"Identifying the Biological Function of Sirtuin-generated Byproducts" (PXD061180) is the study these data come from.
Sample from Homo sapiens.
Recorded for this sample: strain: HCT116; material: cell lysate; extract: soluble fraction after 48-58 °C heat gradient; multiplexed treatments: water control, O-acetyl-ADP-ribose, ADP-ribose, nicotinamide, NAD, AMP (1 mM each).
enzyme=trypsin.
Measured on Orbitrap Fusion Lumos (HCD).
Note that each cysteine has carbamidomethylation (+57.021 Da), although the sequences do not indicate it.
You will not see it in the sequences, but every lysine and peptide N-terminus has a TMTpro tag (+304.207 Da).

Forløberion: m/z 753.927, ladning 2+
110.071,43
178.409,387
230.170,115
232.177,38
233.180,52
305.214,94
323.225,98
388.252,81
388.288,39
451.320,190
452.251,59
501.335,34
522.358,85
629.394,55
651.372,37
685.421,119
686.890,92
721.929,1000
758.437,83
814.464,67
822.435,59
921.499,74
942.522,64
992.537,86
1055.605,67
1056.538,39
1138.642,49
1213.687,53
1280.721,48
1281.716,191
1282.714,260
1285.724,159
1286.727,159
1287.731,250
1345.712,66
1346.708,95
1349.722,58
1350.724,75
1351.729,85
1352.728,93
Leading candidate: M[+15.9949]LQEYAK
How sure: 0.99
Chemical formula: C55[13C]14H113N11[15N]4O19S
Monoisotopic mass: 1505.8409 Da
Share of listed intensity explained: 45%
Cleavages seen: 6 of 6
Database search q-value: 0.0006
Organism: Homo sapiens
Precursor neutral mass: 1505.839 Da
Residues whose order the peaks leave open: none
Interpreted peaks: 305.214: cleaved tag, 451.320: y1, 452.251: b1, 501.335: b2-CH4SO, 522.358: y2, 629.394: b3-CH4SO, 685.421: y3, 721.929: precursor-CH4SO++, 758.437: b4-CH4SO, 814.464: y4, 822.435: b4, 921.499: b5-CH4SO, 942.522: y5, 992.537: b6-CH4SO, 1055.605: y6, 1056.538: b6